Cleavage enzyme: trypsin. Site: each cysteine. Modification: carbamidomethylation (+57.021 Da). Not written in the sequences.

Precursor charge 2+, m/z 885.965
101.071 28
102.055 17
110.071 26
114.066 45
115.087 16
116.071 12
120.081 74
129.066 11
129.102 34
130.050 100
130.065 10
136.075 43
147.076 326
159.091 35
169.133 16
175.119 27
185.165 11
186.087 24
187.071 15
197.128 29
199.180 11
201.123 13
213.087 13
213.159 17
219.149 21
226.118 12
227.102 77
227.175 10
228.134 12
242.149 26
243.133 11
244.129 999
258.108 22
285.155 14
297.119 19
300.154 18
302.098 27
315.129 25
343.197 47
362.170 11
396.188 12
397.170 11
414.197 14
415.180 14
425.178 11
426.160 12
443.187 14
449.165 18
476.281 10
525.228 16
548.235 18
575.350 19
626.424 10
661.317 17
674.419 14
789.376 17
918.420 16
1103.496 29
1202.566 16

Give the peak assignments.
[(101.071, "imm. Q"), (102.055, "imm. E"), (120.081, "imm. F"), (129.066, "y1-H2O"), (130.050, "y1-NH3"), (147.076, "y1"), (169.133, "int(VP-CO)"), (185.165, "int(VL-CO)"), (186.087, "int(GQ)"), (187.071, "int(GE)"), (197.128, "int(VP)"), (199.180, "int(LI-CO)"), (213.159, "int(VL)"), (219.149, "a2"), (226.118, "y2-H2O"), (227.102, "y2-NH3"), (227.175, "int(LI)"), (228.134, "int(QV)"), (242.149, "int(LQ)"), (243.133, "int(EL)"), (244.129, "y2"), (258.108, "int(QE)"), (285.155, "int(GQV)"), (297.119, "int(QEG-H2O)"), (300.154, "int(GEL)"), (302.098, "int(DGE)"), (315.129, "int(QEG)"), (343.197, "y3"), (362.170, "b3"), (414.197, "int(EGQV)"), (415.180, "int(DGEL)"), (443.187, "int(QEGQ)"), (449.165, "int(FDGE)"), (548.235, "b5"), (661.317, "b6"), (789.376, "b7"), (918.420, "b8"), (1103.496, "b10"), (1202.566, "b11")]

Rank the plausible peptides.
VFDGELQEGQVLIVPQ, firm, 99%

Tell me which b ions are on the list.
b3, b5, b6, b7, b8, b10 and b11.

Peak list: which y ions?
y1, y2 and y3.

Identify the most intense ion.
Ion: y2. m/z: 244.129. Corresponds to the last 2 residues (PQ), charge 1+.